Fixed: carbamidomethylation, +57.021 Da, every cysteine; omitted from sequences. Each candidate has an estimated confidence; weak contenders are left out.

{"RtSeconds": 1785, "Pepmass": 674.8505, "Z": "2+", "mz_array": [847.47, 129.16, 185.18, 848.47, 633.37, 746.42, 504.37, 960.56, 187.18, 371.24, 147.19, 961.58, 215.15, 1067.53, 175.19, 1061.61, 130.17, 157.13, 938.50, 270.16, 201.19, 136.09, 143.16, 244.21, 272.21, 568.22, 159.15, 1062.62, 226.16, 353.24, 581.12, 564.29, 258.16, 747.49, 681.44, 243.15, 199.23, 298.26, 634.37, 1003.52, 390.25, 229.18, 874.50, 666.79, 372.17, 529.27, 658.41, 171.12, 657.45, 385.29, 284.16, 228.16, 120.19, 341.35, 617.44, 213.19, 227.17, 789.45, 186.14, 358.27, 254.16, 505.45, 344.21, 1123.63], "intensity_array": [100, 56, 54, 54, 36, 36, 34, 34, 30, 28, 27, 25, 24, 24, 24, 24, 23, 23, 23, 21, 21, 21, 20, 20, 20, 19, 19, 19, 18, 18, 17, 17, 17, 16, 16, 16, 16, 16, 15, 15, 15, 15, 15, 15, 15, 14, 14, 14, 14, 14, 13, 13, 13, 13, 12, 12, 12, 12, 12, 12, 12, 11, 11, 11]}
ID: VSTTITLENAGDK (high)
Modifications: none
Monoisotopic mass: 1347.6882 Da
Intensity explained: 45%
Organism: Exaiptasia diaphana
Measured neutral mass: 1347.686 Da
Order not shown by the fragments: V1-S2, A10-D12
Matched peaks: y8 847.47 | y1-H2O 129.16 | y8 isotope 848.47 | y6 633.37 | y7 746.42 | y5 504.37 | y9 960.56 | b2 187.18 | b4-H2O 371.24 | y1 147.19 | y9 isotope 961.58 | y10 1061.61 | b3-H2O 270.16 | y2-H2O 244.21 | a2 159.15 | y10 isotope 1062.62 | y7 isotope 747.49 | y6 isotope 634.37 | y4 390.25 | y5 isotope 505.45

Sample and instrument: The sample was obtained from Exaiptasia diaphana. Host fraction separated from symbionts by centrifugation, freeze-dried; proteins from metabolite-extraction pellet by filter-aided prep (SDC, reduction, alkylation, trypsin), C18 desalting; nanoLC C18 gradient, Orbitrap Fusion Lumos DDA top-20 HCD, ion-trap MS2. Recorded for this sample: material: host tissue fraction (symbionts removed). Proteins were cut into peptides with trypsin. Spectra were recorded on Orbitrap Fusion Lumos using HCD fragmentation. Fragments were measured at unit resolution, so match them within 0.5 m/z.